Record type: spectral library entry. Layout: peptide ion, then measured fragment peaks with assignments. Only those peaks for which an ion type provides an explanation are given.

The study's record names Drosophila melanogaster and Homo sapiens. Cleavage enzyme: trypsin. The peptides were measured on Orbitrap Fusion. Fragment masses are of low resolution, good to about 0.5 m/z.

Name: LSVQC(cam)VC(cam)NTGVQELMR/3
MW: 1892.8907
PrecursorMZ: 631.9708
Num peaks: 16
173.04 37 a2
175.11 96 y1
201.13 56 b2
272.12 68 a3
419.15 42 y3
428.13 27 b4
548.19 53 y4
659.26 28 y5-NH3 or a6
676.21 100 y5
677.16 35 y5 iso1
775.24 58 y6
832.32 72 y7
833.38 40 y7 iso1
847.26 30 b7 or y14++
933.35 25 y8
1047.38 26 y9
Posterior probability: 99%